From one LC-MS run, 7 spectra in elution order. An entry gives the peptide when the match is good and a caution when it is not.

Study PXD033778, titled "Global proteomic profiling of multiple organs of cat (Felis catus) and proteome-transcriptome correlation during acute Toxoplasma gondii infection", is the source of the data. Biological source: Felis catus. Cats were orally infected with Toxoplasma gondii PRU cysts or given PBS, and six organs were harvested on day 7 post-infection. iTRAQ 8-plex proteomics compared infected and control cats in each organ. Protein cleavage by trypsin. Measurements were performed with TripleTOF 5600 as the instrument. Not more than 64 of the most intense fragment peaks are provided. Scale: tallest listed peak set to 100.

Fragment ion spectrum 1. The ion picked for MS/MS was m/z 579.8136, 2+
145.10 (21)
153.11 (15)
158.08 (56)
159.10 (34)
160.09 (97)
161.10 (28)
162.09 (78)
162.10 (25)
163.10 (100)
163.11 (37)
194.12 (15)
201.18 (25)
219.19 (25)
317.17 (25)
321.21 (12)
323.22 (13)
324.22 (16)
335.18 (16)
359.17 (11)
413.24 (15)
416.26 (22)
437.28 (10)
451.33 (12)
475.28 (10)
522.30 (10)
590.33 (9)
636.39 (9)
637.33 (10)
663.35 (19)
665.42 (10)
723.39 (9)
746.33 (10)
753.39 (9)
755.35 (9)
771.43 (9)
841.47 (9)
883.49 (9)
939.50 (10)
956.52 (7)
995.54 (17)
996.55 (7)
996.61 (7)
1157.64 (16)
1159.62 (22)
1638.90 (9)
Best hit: none found

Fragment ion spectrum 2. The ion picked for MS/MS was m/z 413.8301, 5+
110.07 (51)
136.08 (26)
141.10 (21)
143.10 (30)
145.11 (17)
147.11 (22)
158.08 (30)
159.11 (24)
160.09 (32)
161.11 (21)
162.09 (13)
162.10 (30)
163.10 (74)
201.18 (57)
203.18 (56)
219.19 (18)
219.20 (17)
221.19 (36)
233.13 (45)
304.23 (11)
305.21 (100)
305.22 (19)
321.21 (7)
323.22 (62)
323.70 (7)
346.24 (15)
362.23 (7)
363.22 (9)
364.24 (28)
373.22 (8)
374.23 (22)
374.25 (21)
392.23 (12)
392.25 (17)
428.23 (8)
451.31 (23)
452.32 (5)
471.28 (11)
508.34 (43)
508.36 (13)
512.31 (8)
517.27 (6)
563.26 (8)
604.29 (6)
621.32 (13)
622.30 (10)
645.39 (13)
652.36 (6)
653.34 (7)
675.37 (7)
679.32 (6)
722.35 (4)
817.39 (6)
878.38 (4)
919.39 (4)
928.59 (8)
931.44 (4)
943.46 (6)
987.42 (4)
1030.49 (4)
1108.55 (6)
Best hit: unidentified

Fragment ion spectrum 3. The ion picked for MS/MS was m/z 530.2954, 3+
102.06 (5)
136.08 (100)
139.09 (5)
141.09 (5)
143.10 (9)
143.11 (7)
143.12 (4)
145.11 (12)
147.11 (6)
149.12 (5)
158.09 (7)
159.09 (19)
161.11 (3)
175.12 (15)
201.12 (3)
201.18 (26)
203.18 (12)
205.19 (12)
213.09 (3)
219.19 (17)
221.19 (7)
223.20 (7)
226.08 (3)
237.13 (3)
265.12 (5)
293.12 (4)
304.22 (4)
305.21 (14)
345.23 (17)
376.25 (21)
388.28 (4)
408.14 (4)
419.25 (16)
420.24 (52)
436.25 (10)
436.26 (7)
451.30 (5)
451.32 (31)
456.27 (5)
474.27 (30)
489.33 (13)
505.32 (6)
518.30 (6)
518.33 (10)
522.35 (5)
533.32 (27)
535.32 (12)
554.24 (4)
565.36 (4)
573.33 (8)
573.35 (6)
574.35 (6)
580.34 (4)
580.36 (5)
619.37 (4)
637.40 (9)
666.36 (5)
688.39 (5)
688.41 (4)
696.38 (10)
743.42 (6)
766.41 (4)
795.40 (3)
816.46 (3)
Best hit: [iTRAQ8plex]-NVC[Carbamidomethyl]APAVVLGER [low]; or [iTRAQ8plex]-MVMETIEK[iTRAQ8plex] [very low]
Another sequence also explains some of the peaks.
Fragment annotation (first sequence): [(175.12, "y1"), (474.27, "y4"), (573.33, "y5"), (456.27, "y9^2+"), (419.25, "b1"), (518.33, "b2"), (158.09, "y1-NH3"), (102.06, "Imm-E"), (305.21, "tag ion")]

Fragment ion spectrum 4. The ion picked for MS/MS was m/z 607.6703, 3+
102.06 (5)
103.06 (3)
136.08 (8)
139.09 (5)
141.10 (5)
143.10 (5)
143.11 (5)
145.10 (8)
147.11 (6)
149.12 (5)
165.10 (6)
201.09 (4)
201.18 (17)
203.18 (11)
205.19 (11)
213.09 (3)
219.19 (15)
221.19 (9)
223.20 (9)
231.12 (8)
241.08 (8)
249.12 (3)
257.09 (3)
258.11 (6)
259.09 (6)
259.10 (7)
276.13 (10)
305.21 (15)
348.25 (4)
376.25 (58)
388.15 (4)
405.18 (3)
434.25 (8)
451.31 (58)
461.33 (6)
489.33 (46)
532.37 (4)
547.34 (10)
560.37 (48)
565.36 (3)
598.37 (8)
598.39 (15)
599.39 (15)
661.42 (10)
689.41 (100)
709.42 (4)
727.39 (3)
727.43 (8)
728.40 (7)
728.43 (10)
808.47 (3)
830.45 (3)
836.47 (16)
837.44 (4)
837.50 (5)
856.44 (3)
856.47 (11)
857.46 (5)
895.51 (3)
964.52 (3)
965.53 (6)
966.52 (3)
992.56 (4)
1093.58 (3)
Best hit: [iTRAQ8plex]-ALAEFQEEFK[iTRAQ8plex] via the M+1 peak [high]
Fragment annotation: [(451.31, "y1"), (598.39, "y2"), (727.43, "y3"), (856.47, "y4"), (376.25, "b1"), (489.33, "b2"), (560.37, "b3"), (689.41, "b4"), (836.47, "b5"), (964.52, "b6"), (1093.58, "b7"), (709.42, "y3-H2O"), (966.52, "y5-H2O"), (348.25, "a1"), (461.33, "a2"), (532.37, "a3"), (661.42, "a4"), (201.09, "internal-AE"), (259.09, "internal-EE"), (276.13, "internal-FQ"), (405.18, "internal-EFQ"), (305.21, "tag ion"), (599.39, "y2 M+1"), (728.43, "y3 M+1")]

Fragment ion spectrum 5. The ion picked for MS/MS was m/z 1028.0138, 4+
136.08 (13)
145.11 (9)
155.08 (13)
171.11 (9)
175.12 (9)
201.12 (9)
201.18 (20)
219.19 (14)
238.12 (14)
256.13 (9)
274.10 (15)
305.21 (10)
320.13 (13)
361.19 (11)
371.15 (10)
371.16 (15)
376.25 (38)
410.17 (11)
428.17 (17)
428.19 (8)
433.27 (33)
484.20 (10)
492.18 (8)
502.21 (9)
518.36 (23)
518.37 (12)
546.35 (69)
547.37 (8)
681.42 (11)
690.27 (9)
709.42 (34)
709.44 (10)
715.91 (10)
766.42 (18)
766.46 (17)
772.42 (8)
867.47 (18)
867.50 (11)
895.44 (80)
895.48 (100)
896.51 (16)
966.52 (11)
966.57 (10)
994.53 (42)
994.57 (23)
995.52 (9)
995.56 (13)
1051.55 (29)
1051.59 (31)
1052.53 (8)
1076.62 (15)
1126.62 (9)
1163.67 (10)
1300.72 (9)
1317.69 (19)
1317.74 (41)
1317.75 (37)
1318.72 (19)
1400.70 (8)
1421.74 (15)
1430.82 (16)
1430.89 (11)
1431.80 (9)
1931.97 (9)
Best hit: no reliable match

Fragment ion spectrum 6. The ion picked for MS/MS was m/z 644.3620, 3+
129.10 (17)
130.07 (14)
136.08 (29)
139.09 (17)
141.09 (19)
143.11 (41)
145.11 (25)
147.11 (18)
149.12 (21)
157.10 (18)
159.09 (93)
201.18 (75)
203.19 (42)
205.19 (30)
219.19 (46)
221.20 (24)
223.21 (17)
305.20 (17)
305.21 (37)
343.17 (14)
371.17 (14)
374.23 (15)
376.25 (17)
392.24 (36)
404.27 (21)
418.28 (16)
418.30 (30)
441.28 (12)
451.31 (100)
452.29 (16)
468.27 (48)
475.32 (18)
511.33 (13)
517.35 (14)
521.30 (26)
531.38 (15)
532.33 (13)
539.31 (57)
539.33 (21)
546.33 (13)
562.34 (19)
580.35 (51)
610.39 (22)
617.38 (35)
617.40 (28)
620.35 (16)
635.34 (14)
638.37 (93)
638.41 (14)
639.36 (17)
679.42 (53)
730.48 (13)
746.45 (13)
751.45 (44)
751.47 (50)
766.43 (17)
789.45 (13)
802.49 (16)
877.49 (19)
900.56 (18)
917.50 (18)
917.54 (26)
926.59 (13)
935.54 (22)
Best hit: [iTRAQ8plex]-SFVLPSWMVEK[iTRAQ8plex] [high]
Fragment annotation: [(451.31, "y1"), (580.35, "y2"), (679.42, "y3"), (392.24, "b1"), (539.31, "b2"), (638.37, "b3"), (935.54, "b6"), (562.34, "y2-H2O"), (521.30, "b2-H2O"), (917.54, "b6-H2O"), (159.09, "Imm-W")]

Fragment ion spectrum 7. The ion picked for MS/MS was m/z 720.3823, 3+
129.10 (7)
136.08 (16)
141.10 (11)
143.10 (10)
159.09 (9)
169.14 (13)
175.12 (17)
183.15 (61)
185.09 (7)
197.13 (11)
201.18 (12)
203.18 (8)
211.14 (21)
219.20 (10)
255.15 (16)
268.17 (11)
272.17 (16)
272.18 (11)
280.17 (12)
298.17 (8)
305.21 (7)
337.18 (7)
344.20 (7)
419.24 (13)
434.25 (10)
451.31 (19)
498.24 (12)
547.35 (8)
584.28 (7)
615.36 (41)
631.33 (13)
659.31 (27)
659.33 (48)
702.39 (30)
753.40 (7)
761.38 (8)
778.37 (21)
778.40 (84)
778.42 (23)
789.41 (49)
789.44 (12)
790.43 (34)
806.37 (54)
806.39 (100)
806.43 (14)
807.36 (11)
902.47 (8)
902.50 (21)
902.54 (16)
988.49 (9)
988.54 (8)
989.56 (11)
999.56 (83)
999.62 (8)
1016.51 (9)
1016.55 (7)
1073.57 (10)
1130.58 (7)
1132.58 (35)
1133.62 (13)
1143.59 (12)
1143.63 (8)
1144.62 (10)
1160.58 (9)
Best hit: none found